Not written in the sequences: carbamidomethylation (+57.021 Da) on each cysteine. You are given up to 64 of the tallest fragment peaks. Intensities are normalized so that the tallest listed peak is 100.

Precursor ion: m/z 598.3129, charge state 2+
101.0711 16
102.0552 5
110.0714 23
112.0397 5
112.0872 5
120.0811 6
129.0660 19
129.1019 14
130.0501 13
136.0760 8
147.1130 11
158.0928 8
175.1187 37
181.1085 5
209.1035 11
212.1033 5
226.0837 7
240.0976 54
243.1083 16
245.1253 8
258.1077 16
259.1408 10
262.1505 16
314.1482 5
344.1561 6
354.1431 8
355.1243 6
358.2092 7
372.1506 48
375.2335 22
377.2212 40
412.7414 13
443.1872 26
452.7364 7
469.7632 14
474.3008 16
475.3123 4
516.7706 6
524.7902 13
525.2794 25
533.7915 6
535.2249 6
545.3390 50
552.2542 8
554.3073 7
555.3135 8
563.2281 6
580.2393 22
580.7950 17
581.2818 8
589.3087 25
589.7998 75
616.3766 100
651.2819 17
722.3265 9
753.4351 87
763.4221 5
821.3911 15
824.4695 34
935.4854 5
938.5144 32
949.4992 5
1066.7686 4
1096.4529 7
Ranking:
- [Acetyl]-SQNAHAAVLSR	almost certain
Modifications: acetylation on the N-terminus
Elemental formula: C49H82N18O17
Calculated mass: 1194.6105 Da
Precursor error: +0.6 ppm
Explained intensity: 84%
Bonds covered: 10 of 10
Precursor neutral mass: 1194.611 Da
Order not fixed by the main ion series: none
Assigned peaks:
101.0711 immonium Q
102.0552 a1+
110.0714 immonium H
112.0872 immonium R-NH3
130.0501 b1+
158.0928 y1-NH3+
175.1187 y1+
181.1085 int(AH-CO)
209.1035 int(AH)
240.0976 b2-H2O+
243.1083 int(QN)
245.1253 y2-NH3+
258.1077 b2+
262.1505 y2+
344.1561 a3+
354.1431 b3-H2O+
355.1243 b3-NH3+
358.2092 y3-NH3+
372.1506 b3+
375.2335 y3+
377.2212 y7++
412.7414 y8++
443.1872 b4+
469.7632 y9++
474.3008 y4+
524.7902 y10-H2O++
525.2794 y10-NH3++
533.7915 y10++
545.3390 y5+
552.2542 a5+
580.2393 b5+
589.3087 precursor-H2O++
589.7998 precursor-NH3++
616.3766 y6+
651.2819 b6+
722.3265 b7+
753.4351 y7+
821.3911 b8+
824.4695 y8+
938.5144 y9+

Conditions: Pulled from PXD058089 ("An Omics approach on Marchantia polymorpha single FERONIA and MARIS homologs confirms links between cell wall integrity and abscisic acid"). Species sampled: Marchantia polymorpha. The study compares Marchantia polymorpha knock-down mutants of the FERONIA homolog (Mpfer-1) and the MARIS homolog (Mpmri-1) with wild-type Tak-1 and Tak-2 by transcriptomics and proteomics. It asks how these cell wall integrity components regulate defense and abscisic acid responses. Conditions of this sample: run type: fraction series; material: thallus with rhizoids; pooled conditions: Tak-1, Tak-2, Mpfer-1, Mpmri-1; extract: strong cation exchange fractionation; fraction: SCX fraction 5. The digest was prepared with trypsin. The peptide ions were fragmented by HCD; the mass spectrometer was Q Exactive Plus.